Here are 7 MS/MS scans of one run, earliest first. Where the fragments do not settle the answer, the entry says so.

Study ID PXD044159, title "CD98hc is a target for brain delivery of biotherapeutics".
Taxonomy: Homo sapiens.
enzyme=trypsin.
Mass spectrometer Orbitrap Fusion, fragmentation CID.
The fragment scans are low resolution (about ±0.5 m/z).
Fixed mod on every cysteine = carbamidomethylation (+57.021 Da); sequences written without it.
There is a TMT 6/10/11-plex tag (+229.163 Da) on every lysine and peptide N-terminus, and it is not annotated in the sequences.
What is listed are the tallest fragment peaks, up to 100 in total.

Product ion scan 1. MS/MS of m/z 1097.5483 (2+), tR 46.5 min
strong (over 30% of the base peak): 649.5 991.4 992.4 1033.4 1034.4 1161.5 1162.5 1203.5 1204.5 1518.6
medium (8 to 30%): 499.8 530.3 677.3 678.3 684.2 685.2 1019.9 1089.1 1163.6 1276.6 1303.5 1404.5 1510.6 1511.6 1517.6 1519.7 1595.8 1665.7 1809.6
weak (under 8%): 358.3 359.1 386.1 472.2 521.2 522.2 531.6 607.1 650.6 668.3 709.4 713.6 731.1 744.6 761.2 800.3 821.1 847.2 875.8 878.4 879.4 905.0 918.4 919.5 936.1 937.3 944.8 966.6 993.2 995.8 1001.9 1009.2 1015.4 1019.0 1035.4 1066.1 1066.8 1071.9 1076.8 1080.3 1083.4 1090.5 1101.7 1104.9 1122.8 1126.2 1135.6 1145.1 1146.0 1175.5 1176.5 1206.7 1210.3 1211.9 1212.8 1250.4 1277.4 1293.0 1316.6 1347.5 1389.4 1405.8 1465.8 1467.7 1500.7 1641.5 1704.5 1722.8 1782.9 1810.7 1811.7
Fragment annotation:
ion	m/z
a2	358.3
b4	530.3
b5	677.3
b5+i	678.3
y7	684.2
y9	878.4
b8	918.4
y10	991.4
y10+i	992.4
b9-H2O	1015.4
b9	1033.4
b9+i	1034.4
b10	1090.5
y12	1161.5
y12+i	1162.5
a11	1175.5
b11	1203.5
b11+i	1204.5
y13	1276.6
y13+i	1277.4
b12	1316.6
y14	1347.5
y15	1404.5
y16-NH3	1500.7
b14	1510.6
b14+i	1511.6
y16	1517.6
Candidate: GVSGFP[+15.9949]GADGIP[+15.9949]GHP[+15.9949]GQGGPR
Chance of being right: 0.75
Also possible: none of these (confidence 0.25)

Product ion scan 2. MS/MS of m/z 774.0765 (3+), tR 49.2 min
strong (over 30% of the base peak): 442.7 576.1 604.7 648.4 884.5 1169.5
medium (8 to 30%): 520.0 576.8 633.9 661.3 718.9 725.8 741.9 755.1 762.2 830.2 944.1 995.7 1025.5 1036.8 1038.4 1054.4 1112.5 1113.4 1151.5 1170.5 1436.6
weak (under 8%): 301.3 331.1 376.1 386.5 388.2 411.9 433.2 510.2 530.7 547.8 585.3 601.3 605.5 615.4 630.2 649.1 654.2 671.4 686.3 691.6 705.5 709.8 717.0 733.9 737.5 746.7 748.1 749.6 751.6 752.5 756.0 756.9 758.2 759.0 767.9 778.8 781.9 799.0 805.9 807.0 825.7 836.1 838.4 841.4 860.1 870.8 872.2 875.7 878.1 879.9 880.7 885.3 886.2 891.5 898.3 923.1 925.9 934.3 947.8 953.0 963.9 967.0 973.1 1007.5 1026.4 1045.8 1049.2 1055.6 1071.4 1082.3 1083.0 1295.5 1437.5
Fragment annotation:
ion	m/z
b1	331.1
y1	376.1
b2	388.2
y2	433.2
y7^2	442.7
y10^2	576.1
y4	601.3
y11^2	604.7
b12^2	633.9
y12^2	648.4
b5	671.4
b14^2	718.9
y7	884.5
y7+i	885.3
y19^2	967.0
y20^2	995.7
b9-H2O	1007.5
b9	1025.5
b9+i	1026.4
y9	1054.4
y9+i	1055.6
b10	1112.5
b10+i	1113.4
y10	1151.5
b11	1169.5
b11+i	1170.5
y12	1295.5
b14	1436.6
b14+i	1437.5
Candidate: TGP[+15.9949]P[+15.9949]GPSGISGPP[+15.9949]GP[+15.9949]P[+15.9949]GPAGK
Chance of being right: 0.70
Also possible: none of these (confidence 0.30)

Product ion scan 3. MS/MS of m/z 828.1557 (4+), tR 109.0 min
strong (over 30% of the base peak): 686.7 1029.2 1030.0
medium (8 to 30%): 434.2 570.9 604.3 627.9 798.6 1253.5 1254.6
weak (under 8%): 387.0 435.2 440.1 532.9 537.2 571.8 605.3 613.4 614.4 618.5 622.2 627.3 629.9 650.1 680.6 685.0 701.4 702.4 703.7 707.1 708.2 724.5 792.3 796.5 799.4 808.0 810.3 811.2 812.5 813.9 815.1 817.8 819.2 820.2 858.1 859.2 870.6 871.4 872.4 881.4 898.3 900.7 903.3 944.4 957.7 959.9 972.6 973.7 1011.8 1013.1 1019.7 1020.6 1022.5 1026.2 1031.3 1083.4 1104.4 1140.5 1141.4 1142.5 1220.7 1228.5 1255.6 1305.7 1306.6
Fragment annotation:
ion	m/z
b2	434.2
b2+i	435.2
b10^2	570.9
b4	604.3
b4+i	605.3
y20^3	686.7
b5	701.4
b5+i	702.4
y15^2	798.6
y16-H2O^2	817.8
b7	871.4
b7+i	872.4
y19^2	972.6
y20^2	1029.2
b10	1140.5
b11	1253.5
b11+i	1254.6
Candidate: GFP[+15.9949]GPP[+15.9949]GPDGLP[+15.9949]GSM[+15.9949]GP[+15.9949]PGTPSVDHGFLVTR
Chance of being right: 0.35
Also possible: none of these (confidence 0.65)

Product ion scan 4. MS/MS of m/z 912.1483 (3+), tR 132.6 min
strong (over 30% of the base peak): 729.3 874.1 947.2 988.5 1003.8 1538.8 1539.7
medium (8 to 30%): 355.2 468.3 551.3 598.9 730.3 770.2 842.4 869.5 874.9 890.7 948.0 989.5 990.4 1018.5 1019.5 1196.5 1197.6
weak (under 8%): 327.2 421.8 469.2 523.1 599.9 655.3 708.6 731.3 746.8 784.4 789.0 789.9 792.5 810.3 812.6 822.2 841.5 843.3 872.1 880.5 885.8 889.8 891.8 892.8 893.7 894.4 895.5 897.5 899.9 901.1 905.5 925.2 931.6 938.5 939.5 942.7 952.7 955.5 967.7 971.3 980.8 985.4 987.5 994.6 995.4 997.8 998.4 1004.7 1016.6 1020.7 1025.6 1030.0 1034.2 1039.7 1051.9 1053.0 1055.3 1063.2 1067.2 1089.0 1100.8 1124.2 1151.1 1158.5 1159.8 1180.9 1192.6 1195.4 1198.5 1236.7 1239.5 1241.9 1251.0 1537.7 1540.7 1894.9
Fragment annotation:
ion	m/z
b9^2	551.3
y12^2	598.9
y7	729.3
y7+i	730.3
b14^2	770.2
b6	784.4
y16^2	789.0
b7	841.5
y8	842.4
y8+i	843.3
y18^2	874.1
b17^2	890.7
b18^2	947.2
y9	955.5
b8	988.5
b8+i	989.5
b19^2	1003.8
b10	1158.5
y12	1196.5
y12+i	1197.6
b14	1538.8
b14+i	1539.7
Candidate: GPTGIEGFP[+15.9949]GPP[+15.9949]GLP[+15.9949]GAIIPGQTGNR
Chance of being right: 0.35
Also possible: none of these (confidence 0.65)

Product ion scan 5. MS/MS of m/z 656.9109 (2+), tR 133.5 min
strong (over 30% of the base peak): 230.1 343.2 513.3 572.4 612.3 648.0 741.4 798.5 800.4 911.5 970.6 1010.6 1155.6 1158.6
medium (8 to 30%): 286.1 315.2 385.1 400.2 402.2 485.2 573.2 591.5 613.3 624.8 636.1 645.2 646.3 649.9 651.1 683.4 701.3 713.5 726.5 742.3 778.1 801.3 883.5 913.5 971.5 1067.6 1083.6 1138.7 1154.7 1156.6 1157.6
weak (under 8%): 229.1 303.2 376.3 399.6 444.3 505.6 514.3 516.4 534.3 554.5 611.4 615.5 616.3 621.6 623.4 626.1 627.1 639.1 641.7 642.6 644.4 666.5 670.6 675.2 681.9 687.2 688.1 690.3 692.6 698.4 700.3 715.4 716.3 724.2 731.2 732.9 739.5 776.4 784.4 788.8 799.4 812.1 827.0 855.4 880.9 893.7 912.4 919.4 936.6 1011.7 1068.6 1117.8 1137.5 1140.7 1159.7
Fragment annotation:
ion	m/z
y2-NH3	229.1
y3-NH3	286.1
y3	303.2
a1	315.2
b1	343.2
y4-NH3	385.1
b2	400.2
y4	402.2
b3	513.3
b3+i	514.3
y6	572.4
y6+i	573.2
b4	612.3
b4+i	613.3
p-H2O^2	648.0
y7	701.3
b5	741.4
b5+i	742.3
b6	798.5
b6+i	799.4
y8	800.4
y8+i	801.3
b7	911.5
b7+i	912.4
y9	913.5
y10	970.6
y10+i	971.5
b8	1010.6
b8+i	1011.7
b9	1067.6
b9+i	1068.6
b10	1138.7
Candidate: LGIVQ[+0.9840]GIVGAR
Chance of being right: 0.99

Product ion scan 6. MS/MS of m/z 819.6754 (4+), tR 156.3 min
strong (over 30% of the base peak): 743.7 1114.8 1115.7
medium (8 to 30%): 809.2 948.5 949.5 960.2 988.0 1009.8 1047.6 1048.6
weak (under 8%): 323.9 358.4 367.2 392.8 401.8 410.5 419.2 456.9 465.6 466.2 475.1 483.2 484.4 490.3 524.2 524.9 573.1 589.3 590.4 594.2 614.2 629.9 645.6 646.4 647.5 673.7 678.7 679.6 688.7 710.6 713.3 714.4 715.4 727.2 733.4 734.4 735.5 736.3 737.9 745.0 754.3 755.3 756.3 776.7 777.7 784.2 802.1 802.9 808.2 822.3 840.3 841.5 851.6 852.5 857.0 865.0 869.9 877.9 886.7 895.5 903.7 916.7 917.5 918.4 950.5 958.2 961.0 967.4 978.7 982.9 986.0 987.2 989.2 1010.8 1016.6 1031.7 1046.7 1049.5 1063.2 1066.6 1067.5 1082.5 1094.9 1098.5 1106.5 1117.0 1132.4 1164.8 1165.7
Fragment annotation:
ion	m/z
y4	483.2
b2	490.3
b3	589.3
b3+i	590.4
b4	646.4
b4+i	647.5
b5-H2O	715.4
b5	733.4
b5+i	734.4
y19^3	743.7
b7	948.5
b7+i	949.5
y16^2	960.2
b8	1047.6
b8+i	1048.6
y18^2	1066.6
y19^2	1114.8
y20^2	1164.8
Candidate: IFVGSSQVPIVFEN[+0.9840]TDLHSYVVMNHGR
Chance of being right: 0.65
Also possible: IFVGSSQ[+0.9840]VPIVFENTDLHSYVVMNHGR (confidence 0.05); none of these (confidence 0.30)

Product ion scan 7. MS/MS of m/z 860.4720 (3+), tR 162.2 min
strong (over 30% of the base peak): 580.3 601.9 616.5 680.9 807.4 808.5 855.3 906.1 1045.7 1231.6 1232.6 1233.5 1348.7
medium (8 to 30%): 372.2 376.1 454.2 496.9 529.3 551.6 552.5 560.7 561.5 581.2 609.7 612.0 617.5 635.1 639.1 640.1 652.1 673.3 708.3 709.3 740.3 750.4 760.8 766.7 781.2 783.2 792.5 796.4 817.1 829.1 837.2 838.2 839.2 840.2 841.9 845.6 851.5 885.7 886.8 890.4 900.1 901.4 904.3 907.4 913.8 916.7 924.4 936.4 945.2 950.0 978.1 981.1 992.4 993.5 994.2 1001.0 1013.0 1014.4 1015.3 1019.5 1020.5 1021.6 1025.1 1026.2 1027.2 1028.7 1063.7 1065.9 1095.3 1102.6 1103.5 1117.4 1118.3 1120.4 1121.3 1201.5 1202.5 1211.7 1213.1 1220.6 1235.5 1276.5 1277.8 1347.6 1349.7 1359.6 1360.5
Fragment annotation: none
Candidate: unidentified